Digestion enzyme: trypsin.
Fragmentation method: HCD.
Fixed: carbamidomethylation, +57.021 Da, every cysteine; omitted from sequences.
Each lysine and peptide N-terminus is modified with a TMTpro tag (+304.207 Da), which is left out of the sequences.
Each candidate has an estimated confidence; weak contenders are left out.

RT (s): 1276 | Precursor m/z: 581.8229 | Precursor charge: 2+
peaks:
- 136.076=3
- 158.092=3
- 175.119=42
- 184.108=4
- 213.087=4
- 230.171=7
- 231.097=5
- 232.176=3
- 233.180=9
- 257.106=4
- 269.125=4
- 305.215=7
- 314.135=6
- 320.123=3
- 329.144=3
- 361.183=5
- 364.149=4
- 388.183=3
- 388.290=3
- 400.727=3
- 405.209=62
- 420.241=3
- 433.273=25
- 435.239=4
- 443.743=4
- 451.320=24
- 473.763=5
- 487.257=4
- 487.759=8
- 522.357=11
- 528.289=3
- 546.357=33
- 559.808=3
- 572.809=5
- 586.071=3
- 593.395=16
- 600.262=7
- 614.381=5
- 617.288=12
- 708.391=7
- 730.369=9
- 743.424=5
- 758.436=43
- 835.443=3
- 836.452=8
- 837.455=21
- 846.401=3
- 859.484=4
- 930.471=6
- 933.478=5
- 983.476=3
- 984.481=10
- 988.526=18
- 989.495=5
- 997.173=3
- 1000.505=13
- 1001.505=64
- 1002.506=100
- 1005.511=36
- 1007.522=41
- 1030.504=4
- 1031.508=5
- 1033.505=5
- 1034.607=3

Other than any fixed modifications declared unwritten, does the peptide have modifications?
No, none.

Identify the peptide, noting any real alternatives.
{"QLPDTER": "probable"}

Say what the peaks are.
158.09 [y1-NH3]; 175.12 [y1]; 305.22 [intact tag]; 314.14 [internal PDT]; 388.18 [y3-NH3]; 405.21 [y3]; 433.27 [b1]; 546.36 [b2]; 600.26 [y5-NH3]; 617.29 [y5]; 730.37 [y6]; 758.44 [b4]; 859.48 [b5]; 988.53 [b6]